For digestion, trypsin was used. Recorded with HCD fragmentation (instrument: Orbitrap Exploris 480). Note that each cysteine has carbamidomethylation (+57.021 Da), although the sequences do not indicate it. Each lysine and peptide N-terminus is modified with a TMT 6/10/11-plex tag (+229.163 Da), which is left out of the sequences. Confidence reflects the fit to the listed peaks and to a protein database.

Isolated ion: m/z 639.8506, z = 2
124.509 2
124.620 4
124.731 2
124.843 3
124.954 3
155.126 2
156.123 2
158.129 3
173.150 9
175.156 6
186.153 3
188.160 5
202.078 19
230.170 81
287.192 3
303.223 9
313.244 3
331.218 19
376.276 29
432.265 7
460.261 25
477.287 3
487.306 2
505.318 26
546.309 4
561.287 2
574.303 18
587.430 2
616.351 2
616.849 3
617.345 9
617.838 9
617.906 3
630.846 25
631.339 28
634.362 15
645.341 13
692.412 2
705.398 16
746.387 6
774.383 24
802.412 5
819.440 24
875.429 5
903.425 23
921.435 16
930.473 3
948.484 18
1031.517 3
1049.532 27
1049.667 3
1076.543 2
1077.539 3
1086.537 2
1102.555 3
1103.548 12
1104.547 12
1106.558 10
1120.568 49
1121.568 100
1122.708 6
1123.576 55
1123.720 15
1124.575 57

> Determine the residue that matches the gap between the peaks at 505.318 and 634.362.
Observed 129.044, residue mass 129.043, matched to glutamate (E).

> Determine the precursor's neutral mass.
Multiplying (m/z − 1.00728) by 2 gives a neutral mass of 1277.687 Da.

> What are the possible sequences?
TENAEEK
Conf.: 0.99

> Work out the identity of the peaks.
whole tag 230.170, a1 303.223, b1 331.218, y1 376.276, a2 432.265, b2 460.261, y2-H2O 487.306, y2 505.318, a3 546.309, b3 574.303, y3-H2O 616.351, a4 617.345, prec-H2O²⁺ 630.846, prec-NH3²⁺ 631.339, y3 634.362, b4 645.341, y4 705.398, a5 746.387, b5 774.383, y5-NH3 802.412, y5 819.440, a6 875.429, b6 903.425, y6-H2O 930.473, y6 948.484

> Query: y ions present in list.
y1, y2, y3, y4, y5 and y6.

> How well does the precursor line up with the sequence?
That is an error of -0.2 ppm, since the calculated m/z is 639.8507.

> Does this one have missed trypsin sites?
No missed sites.